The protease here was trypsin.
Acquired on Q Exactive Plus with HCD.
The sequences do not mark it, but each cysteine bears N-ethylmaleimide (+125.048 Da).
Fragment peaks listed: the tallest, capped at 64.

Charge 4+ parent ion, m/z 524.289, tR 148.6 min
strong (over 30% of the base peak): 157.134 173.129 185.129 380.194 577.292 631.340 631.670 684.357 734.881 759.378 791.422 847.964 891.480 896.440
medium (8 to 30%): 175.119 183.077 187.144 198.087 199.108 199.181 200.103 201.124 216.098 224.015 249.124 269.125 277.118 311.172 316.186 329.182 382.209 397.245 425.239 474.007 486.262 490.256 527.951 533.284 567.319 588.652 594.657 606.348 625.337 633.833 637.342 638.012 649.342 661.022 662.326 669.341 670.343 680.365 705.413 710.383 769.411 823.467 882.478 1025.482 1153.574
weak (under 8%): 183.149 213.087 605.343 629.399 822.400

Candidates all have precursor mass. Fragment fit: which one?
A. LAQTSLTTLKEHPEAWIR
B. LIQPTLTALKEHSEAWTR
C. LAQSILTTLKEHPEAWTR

C = LAQSILTTLKEHPEAWTR.

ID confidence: 99%
Fragment assignments: 734.881: y12^2 | 791.422: y13^2 | 759.378: y6 | 157.134: a2 | 891.480: y15^2 | 380.194: y6^2 | 684.357: y11^2 | 185.129: b2 | 847.964: y14^2 | 173.129: SI-CO internal | 896.440: y7 | 577.292: y9^2 | 533.284: y4 | 633.833: y10^2 | 200.103: AQ internal | 1025.482: y8 | 490.256: y12^3 | 201.124: SI internal | 175.119: y1 | 661.022: y17^3 | 527.951: y13^3 | 594.657: y15^3 | 662.326: y5 | 1153.574: y9 | 311.172: QSI-H2O internal | 198.087: QS-H2O internal | 382.209: b4-H2O | 216.098: QS internal | 882.478: y15-H2O^2 | 637.342: y16^3 | 329.182: QSI internal | 316.186: LTT internal